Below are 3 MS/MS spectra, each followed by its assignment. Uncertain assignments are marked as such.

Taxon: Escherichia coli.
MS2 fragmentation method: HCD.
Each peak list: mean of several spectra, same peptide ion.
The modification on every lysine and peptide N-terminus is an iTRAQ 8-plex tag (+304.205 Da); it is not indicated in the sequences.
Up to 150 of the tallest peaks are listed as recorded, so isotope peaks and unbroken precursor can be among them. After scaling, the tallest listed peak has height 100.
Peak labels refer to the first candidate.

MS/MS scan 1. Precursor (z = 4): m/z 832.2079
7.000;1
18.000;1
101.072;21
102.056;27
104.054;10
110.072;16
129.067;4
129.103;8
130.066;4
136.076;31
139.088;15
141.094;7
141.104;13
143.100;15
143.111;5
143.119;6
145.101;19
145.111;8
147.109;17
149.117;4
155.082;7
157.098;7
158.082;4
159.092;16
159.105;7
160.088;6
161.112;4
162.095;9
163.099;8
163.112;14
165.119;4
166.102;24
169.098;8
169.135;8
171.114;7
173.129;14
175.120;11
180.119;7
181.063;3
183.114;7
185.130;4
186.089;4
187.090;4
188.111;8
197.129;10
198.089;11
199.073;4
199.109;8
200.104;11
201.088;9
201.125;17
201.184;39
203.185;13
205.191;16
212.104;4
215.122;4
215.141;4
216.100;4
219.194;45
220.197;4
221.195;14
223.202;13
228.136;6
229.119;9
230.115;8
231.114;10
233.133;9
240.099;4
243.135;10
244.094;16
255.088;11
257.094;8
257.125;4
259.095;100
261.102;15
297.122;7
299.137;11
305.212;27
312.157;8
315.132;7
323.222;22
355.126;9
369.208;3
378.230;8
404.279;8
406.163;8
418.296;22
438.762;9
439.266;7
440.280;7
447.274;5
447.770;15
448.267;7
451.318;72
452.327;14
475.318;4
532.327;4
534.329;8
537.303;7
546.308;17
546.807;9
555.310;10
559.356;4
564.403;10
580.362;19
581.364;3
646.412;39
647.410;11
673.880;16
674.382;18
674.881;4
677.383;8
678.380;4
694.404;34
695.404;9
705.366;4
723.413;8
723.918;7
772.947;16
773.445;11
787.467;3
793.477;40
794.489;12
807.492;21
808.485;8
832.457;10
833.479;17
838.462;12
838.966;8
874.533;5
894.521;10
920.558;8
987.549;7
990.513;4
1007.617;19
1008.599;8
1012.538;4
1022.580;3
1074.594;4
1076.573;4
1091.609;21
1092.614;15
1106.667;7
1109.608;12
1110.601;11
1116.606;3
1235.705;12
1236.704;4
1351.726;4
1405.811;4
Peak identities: y1 +K = 451.318; y2 +E = 580.362; y3 +N = 694.404; y4 +L = 807.492; y5 +L = 920.558; y6 +S = 1007.617; y7 +V = 1106.667; y8 +E = 1235.705; y10 +GI = 1405.811; b1 +L = 418.296; b3 +DI = 646.412; b4 +F = 793.477; b5 +T = 894.521; b6 +Q = 1022.580; b7 +S = 1109.608; b9 +LE = 1351.726; y3-NH3 = 677.383; b7-H2O = 1091.609; int. GAA = 200.104; immonium Q = 101.072; immonium E = 102.056; intact tag = 305.212; y1 13C = 452.327; y2 13C = 581.364; b3 13C = 647.410; y3-NH3 13C = 678.380; y3 13C = 695.404; b4 13C = 794.489; y4 13C = 808.485; b7-H2O 13C = 1092.614; b7 13C = 1110.601; y8 13C = 1236.704
Sequence: LDIFTQSLENGAAQQGIEVSLLNEK [very high]
Calculated mass: 3324.8027 Da
Species: Escherichia coli

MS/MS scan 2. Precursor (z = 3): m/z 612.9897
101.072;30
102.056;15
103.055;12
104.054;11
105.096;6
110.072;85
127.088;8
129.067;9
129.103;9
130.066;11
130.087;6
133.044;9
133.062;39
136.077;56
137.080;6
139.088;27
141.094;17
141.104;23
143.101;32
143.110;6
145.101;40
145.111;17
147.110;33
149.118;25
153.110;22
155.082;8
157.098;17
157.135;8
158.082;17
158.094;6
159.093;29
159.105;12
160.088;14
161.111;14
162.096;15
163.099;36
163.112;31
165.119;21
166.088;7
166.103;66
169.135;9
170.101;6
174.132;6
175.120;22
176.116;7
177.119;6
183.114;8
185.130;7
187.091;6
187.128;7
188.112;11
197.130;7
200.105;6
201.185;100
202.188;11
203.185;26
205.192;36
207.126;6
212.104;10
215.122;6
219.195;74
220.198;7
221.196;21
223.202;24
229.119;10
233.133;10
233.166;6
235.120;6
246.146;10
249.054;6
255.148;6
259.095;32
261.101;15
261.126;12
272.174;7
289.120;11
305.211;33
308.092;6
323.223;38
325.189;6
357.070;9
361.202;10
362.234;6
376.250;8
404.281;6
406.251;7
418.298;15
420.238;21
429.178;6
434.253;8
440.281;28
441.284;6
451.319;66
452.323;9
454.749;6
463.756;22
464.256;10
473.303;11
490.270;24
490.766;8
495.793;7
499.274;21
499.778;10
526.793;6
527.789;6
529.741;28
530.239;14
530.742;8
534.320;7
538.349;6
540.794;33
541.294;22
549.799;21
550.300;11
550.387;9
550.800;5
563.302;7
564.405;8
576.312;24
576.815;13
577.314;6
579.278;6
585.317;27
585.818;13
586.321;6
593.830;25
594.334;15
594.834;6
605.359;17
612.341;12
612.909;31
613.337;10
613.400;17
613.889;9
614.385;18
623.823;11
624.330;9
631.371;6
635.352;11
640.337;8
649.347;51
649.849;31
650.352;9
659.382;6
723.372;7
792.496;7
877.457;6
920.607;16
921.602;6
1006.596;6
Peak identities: y1 +N = 133.062; y2 +I = 246.146; b2 +TQ = 534.320; b3 +A = 605.359; b5²⁺ +PH = 420.238; b6²⁺ +S = 463.756; b7²⁺ +A = 499.274; b8²⁺ +T = 549.799; b9²⁺ +A = 585.317; b10²⁺ +Q = 649.347; y2-NH3 = 229.119; b6-H2O²⁺ = 454.749; b7-H2O²⁺ = 490.270; b7-NH3²⁺ = 490.766; b8-H2O²⁺ = 540.794; b9-H2O²⁺ = 576.312; b10-H2O²⁺ = 640.337; immonium Q = 101.072; immonium H = 110.072; intact tag = 305.211; b6²⁺ 13C = 464.256; b7²⁺ 13C = 499.778; b8-H2O²⁺ 13C = 541.294; b8²⁺ 13C = 550.300; b8²⁺ 13C2 = 550.800; b9-H2O²⁺ 13C = 576.815; b9-H2O²⁺ 13C2 = 577.314; b9²⁺ 13C = 585.818; b9²⁺ 13C2 = 586.321; b10²⁺ 13C = 649.849; b10²⁺ 13C2 = 650.352
Sequence: TQAPHSATAQFFIN [very high]
Calculated mass: 1835.9473 Da
Species: Escherichia coli

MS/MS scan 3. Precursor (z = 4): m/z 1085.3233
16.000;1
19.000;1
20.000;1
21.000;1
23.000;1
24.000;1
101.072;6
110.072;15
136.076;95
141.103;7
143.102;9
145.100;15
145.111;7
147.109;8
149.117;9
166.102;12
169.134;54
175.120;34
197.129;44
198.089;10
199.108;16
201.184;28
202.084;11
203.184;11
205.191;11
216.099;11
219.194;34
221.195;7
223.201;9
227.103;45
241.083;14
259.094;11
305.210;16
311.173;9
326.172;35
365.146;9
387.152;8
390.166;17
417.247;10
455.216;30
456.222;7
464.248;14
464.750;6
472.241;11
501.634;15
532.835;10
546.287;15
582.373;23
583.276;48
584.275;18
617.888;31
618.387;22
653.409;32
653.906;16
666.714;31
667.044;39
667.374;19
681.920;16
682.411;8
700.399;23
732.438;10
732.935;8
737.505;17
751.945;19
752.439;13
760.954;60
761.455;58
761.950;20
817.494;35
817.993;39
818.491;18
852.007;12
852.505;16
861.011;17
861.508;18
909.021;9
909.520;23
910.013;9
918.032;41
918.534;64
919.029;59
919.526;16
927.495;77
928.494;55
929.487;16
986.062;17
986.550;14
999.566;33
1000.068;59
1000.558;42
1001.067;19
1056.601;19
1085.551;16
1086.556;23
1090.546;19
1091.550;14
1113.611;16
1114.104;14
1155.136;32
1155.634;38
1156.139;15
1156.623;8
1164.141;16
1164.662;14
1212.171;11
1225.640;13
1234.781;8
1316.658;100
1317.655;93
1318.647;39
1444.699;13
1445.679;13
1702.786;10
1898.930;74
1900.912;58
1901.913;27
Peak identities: y1 +R = 175.120; y3 +LE = 417.247; y4 +E = 546.287; y8 = 927.495; y8²⁺ = 464.248; y9 +Y = 1090.546; y11 +PE = 1316.658; y12 +Q = 1444.699; y14 +EE = 1702.786; y16 +PV = 1898.930; b1 +K = 737.505; b5²⁺ = 532.835; b6²⁺ +V = 582.373; b7 +A = 1234.781; b7²⁺ = 617.888; b8²⁺ +A = 653.409; b9²⁺ +G = 681.920; b10²⁺ +T = 732.438; b11²⁺ +G = 760.954; b12²⁺ +I = 817.494; b13²⁺ +S = 861.011; b14²⁺ +N(+0.98) = 918.534; b15²⁺ +Y = 1000.068; b16²⁺ +I = 1056.601; b17²⁺ +N = 1113.611; b18²⁺ +T = 1164.141; b11-H2O²⁺ = 751.945; b13-H2O²⁺ = 852.007; b13-NH3²⁺ = 852.505; b14-H2O²⁺ = 909.520; b18-H2O²⁺ = 1155.136; b19-NH3²⁺ = 1212.171; int. PV-CO = 169.134; int. PV = 197.129; int. NT-H2O = 198.089; int. PE-CO = 199.108; int. NT = 216.099; int. PE = 227.103; int. EE-H2O = 241.083; int. EE = 259.094; int. PVE = 326.172; int. EEQ = 387.152; int. PEY = 390.166; int. PVEE = 455.216; int. PVEEQ = 583.276; immonium Q = 101.072; immonium Y = 136.076; intact tag = 305.210; int. PVEE 13C = 456.222; y8²⁺ 13C = 464.750; int. PVEEQ 13C = 584.275; b7²⁺ 13C = 618.387; b8²⁺ 13C = 653.906; b9²⁺ 13C = 682.411; b10²⁺ 13C = 732.935; b11-H2O²⁺ 13C = 752.439; b11²⁺ 13C = 761.455; b11²⁺ 13C2 = 761.950; b12²⁺ 13C = 817.993; b12²⁺ 13C2 = 818.491; b13²⁺ 13C = 861.508; b14-H2O²⁺ 13C = 910.013; b14²⁺ 13C = 919.029; b14²⁺ 13C2 = 919.526; y8 13C = 928.494; y8 13C2 = 929.487; b15²⁺ 13C = 1000.558; b15²⁺ 13C2 = 1001.067; y9 13C = 1091.550; b17²⁺ 13C = 1114.104; b18-H2O²⁺ 13C = 1155.634; b18-H2O²⁺ 13C2 = 1156.139; b18-H2O²⁺ 13C3 = 1156.623; b18²⁺ 13C = 1164.662; y11 13C = 1317.655; y11 13C2 = 1318.647; y12 13C = 1445.679
Sequence: KGGVNVAAGTGISN(+0.98)YINTIPVEEQPEYPGNLELER [low] / KGGVNVAAGTGISNYIN(+0.98)TIPVEEQPEYPGNLELER [very low]
The fragments leave the site open.
Species: Escherichia coli